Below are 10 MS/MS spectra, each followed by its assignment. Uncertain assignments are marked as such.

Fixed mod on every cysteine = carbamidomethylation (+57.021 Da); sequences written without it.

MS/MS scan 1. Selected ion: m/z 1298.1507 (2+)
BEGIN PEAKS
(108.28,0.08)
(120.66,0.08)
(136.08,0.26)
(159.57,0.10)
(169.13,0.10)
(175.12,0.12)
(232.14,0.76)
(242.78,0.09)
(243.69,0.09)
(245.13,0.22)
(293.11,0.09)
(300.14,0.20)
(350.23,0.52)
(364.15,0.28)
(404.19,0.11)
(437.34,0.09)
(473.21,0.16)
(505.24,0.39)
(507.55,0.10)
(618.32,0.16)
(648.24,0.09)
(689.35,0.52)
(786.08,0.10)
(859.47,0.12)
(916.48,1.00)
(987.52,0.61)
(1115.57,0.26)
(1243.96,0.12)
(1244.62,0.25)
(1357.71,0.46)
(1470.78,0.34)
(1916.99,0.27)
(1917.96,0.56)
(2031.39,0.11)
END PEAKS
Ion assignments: y1 +R at 175.12 | y2 +G at 232.14 | y4 +GD at 404.19 | y5 +T at 505.24 | y6 +L at 618.32 | y7 +A at 689.35 | y9 +GL at 859.47 | y10 +G at 916.48 | y11 +A at 987.52 | y12 +Q at 1115.57 | y13 +E at 1244.62 | y14 +I at 1357.71 | y15 +L at 1470.78 | y19 at 1916.99 | b2 +LM at 245.13 | YE internal at 293.11 | APM internal at 300.14 | YEA internal at 364.15 | imm. Y at 136.08
Ranked matches:
1. LMYEAAPMAFLIEQAGGLALTGDGR - almost certain, 99%
Intensity explained: 73%
Protein's organism: Trypanosoma brucei
Order not shown by the fragments: L1-M2, Y3-A6, P7-F10, G17-L18, G22-D23

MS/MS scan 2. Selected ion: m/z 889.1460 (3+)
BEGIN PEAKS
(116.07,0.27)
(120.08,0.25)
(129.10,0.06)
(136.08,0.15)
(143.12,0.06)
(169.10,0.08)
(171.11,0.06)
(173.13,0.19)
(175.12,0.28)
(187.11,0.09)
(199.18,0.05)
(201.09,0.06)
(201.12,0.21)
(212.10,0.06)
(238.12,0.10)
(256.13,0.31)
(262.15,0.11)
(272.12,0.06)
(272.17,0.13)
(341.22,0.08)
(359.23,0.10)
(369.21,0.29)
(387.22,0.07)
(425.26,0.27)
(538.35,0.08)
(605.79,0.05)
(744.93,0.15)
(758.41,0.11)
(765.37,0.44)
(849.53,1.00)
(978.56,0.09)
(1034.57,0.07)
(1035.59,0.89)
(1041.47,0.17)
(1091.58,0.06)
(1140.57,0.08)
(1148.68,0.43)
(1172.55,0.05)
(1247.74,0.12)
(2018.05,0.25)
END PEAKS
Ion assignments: y1 +R at 175.12 | y3 +LH at 425.26 | y4 +I at 538.35 | y7 +PTI at 849.53 | y8 +E at 978.56 | y9 +G at 1035.59 | y10 +I at 1148.68 | y11 +V at 1247.74 | y14++ +PGS at 744.93 | b2 +VS at 187.11 | b4 +SI at 387.22 | b2-H2O at 169.10 | b3-H2O at 256.13 | b4-H2O at 369.21 | a4 at 359.23 | VA-CO internal at 143.12 | VA internal at 171.11 | SI-CO internal at 173.13 | AE internal at 201.09 | SI internal at 201.12 | GPG internal at 212.10 | VDG internal at 272.12 | imm. Y at 136.08
Ranked matches:
1. VSSIVDGVAEYGPGSVIGEPTIILHR - highly likely, 90%
Intensity explained: 69%
Protein's organism: Trypanosoma brucei
Order not shown by the fragments: V1-S2, S3-I4, V5-G12, P13-S15, P20-I22, L24-H25

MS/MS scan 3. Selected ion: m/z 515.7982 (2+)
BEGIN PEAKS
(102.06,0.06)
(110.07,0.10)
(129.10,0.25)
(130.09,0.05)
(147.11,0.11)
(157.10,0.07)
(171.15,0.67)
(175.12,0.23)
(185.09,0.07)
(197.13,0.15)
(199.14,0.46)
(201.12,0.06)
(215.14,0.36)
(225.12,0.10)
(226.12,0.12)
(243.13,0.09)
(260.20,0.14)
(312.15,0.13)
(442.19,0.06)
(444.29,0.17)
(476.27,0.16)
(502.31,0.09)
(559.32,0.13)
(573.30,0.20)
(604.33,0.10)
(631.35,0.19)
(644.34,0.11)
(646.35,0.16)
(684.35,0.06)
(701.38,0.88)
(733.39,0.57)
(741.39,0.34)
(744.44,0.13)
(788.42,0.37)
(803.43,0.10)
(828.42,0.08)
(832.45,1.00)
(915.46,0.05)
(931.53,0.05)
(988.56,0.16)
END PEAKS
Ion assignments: y1 +R at 175.12 | y4 +AVV at 444.29 | y5 +D at 559.32 | y6 +S at 646.35 | y7 +S at 733.39 | y8 +V at 832.45 | y9 +V at 931.53 | b2 +VV at 199.14 | a2 at 171.15
Ranked matches:
1. VVVSSDAVVR - almost certain, 99%
Intensity explained: 41%
Protein's organism: Trypanosoma brucei
Order not shown by the fragments: A7-V9

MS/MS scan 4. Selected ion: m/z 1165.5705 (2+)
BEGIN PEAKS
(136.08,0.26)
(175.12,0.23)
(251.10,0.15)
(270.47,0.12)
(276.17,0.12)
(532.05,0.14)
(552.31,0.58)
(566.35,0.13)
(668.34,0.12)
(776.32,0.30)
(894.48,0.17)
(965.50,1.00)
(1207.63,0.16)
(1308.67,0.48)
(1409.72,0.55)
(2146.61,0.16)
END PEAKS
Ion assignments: y1 +R at 175.12 | y2 +T at 276.17 | y4 +YI at 552.31 | y7 +LND at 894.48 | y8 +A at 965.50 | y10 +EI at 1207.63 | y11 +T at 1308.67 | y12 +T at 1409.72 | b6-NH3 at 776.32 | SY internal at 251.10 | imm. Y at 136.08
Ranked matches:
1. WSYENLQTTEIALNDYITR - highly likely, 90%
Intensity explained: 86%
Protein's organism: Trypanosoma brucei
Order not shown by the fragments: W1-Q7, E10-I11, L13-D15, Y16-I17

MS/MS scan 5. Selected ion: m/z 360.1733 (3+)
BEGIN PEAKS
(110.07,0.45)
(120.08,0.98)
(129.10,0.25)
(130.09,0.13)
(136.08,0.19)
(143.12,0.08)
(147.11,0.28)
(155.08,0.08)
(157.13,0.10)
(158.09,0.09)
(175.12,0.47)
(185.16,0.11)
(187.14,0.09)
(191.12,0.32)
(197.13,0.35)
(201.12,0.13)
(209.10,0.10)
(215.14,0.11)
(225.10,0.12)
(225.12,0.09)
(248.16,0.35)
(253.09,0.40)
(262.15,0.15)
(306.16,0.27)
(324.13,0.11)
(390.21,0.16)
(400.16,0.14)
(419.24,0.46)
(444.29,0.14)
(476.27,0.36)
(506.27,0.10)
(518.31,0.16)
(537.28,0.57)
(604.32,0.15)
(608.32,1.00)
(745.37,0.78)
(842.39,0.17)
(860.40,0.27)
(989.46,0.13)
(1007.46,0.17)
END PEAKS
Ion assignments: y1 +R at 175.12 | y2 +S at 262.15 | y3 +Q at 390.21 | y4 +F at 537.28 | y5 +A at 608.32 | y6 +H at 745.37 | y7 +D at 860.40 | y8 +F at 1007.46 | y1-NH3 at 158.09 | y7-H2O at 842.39 | y8-H2O at 989.46 | a2 at 191.12 | HA internal at 209.10 | DH-CO internal at 225.10 | DH internal at 253.09 | DHA internal at 324.13 | FDH internal at 400.16 | imm. H at 110.07 | imm. F at 120.08
Ranked matches:
1. AFDHAFQSR - almost certain, 99%
Intensity explained: 62%
Order not shown by the fragments: none

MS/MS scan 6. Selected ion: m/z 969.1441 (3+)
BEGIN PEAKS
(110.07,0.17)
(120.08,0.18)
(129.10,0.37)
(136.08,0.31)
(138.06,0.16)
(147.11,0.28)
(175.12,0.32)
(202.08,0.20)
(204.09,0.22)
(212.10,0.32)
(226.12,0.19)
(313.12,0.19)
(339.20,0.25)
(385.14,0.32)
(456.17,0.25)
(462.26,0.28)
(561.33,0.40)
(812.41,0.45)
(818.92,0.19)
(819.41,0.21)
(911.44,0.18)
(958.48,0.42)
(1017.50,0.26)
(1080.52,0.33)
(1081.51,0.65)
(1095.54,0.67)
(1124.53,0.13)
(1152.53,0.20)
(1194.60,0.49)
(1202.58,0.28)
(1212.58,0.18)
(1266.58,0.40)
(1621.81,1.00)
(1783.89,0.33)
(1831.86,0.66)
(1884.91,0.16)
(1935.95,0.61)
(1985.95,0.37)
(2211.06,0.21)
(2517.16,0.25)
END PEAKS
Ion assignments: y1 +K at 147.11 | y4 +DTV at 462.26 | y5 +V at 561.33 | y9 at 1081.51 | y10 +A at 1152.53 | y11 +N at 1266.58 | b12 at 1212.58 | y1-H2O at 129.10 | y9-CH4SO at 1017.50 | y11-CH4SO at 1202.58 | b4-H2O at 385.14 | b5-H2O at 456.17 | b12-H2O at 1194.60 | b16-H2O at 1621.81 | PQL internal at 339.20
Ranked matches:
1. EGTDASQGKPQLISNINACM[Oxidation]NVVDTVK - highly likely, 90%
Intensity explained: 43%
Protein's organism: Trypanosoma brucei
Order not shown by the fragments: E1-L12, I13-I16, C19-V22, D24-V26

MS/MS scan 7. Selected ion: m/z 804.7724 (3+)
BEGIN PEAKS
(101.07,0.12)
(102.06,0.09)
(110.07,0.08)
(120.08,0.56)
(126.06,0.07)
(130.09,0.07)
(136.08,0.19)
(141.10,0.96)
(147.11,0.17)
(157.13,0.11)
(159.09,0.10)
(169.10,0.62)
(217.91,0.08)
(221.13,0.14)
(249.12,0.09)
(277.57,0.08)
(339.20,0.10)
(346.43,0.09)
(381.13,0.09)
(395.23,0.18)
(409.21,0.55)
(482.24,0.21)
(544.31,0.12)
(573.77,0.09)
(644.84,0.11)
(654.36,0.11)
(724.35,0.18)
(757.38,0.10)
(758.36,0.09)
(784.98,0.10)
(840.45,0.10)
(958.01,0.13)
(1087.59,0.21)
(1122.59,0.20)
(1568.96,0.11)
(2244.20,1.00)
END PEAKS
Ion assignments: y1 +K at 147.11 | y6 at 654.36 | y8 +SV at 840.45 | y21 at 2244.20 | y21++ at 1122.59 | b2 +AP at 169.10 | y1-NH3 at 130.09 | a2 at 141.10 | PPVD internal at 409.21 | imm. E at 102.06 | imm. H at 110.07
Ranked matches:
1. APPPVDPLVELTTLESVHDALAK - about even, 60%

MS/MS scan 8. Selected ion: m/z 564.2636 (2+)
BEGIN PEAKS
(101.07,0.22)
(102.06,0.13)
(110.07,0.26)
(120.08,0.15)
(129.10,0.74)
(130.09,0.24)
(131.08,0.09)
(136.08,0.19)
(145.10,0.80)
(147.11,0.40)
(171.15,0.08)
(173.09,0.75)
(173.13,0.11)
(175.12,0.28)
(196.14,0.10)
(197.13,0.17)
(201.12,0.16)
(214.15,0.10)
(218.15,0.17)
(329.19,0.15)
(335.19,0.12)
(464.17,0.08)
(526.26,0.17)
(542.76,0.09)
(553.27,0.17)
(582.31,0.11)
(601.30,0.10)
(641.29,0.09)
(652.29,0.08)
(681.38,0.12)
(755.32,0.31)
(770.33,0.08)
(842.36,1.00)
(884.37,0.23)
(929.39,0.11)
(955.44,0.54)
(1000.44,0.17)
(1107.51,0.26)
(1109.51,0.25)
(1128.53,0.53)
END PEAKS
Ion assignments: y1 +K at 147.11 | y3 +ST at 335.19 | y5 +SM at 553.27 | y7 +SD at 755.32 | y8 +S at 842.36 | y9 +L at 955.44 | b2 +TA at 173.09 | y1-H2O at 129.10 | y1-NH3 at 130.09 | a2 at 145.10 | LS-CO internal at 173.13 | LS internal at 201.12
Ranked matches:
1. TALSSDSMSTK - almost certain, 99%
Intensity explained: 54%
Protein's organism: Trypanosoma brucei
Order not shown by the fragments: T1-A2, S5-D6, S7-M8, S9-T10

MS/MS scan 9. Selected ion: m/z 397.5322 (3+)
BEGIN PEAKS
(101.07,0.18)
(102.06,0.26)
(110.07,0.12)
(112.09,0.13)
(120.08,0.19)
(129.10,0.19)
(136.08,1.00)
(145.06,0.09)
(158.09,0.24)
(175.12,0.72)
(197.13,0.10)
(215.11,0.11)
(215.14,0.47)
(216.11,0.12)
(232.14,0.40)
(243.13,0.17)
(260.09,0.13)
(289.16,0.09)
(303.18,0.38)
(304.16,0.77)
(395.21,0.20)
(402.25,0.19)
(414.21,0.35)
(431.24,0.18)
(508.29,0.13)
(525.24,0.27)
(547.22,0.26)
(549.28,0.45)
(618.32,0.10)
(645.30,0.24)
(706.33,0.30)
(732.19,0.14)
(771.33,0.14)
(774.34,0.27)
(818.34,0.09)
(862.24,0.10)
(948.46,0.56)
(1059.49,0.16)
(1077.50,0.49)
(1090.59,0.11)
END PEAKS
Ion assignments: y1 +R at 175.12 | y2 +E at 304.16 | y5 +MRD at 706.33 | y7 +LE at 948.46 | y8 +E at 1077.50 | b2 +LE at 243.13 | y1-NH3 at 158.09 | y6-NH3 at 818.34 | y8-H2O at 1059.49 | a2 at 215.14 | imm. E at 102.06 | imm. R-NH3 at 112.09
Ranked matches:
1. LELEMRDER - almost certain, 98%
Intensity explained: 41%
Protein's organism: Trypanosoma brucei
Order not shown by the fragments: L3-E4, M5-D7

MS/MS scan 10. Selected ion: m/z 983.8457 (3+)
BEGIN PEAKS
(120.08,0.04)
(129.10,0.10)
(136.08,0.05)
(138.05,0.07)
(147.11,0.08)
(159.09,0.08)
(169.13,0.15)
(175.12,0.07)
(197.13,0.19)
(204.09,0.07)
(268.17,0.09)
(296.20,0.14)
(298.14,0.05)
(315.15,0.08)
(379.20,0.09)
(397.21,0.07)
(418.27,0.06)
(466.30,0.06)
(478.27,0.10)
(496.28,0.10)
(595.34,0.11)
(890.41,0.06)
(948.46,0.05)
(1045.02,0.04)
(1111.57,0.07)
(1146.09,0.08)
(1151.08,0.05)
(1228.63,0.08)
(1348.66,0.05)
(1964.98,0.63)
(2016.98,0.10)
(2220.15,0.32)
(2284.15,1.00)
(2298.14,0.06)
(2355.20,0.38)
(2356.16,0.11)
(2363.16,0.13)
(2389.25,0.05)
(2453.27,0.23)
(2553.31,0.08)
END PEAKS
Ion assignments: y1 +K at 147.11 | y19 at 2016.98 | y22 +PVA at 2284.15 | y23 +A at 2355.20 | y25 +VV at 2553.31 | b3 +EAP at 298.14 | b4 +V at 397.21 | b5 +V at 496.28 | b6 +V at 595.34 | y1-H2O at 129.10 | y22-CH4SO at 2220.15 | b4-H2O at 379.20 | b5-H2O at 478.27 | APV internal at 268.17 | PVV internal at 296.20 | PVVVA internal at 466.30
Ranked matches:
1. EAPVVVAPVAPSGRPM[Oxidation]LSDEVVSGEALEK - highly likely, 90%
Intensity explained: 53%
Protein's organism: Trypanosoma brucei
Order not shown by the fragments: E1-P3, P8-A10, P11-E28

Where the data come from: Derived from Trypanosoma brucei. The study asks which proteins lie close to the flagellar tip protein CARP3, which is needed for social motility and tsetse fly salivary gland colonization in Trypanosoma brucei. BioID streptavidin enrichment; short SDS-PAGE single band, reduction, alkylation, in-gel trypsin digest; nanoLC C18 108 min gradient on Q Exactive, positive mode, top-12 data-dependent HCD. Proteins were subjected to digestion with trypsin. MS used: Q Exactive. Peaks come from MaxQuant's processed lists, in which most multiply charged fragments are given as 1+.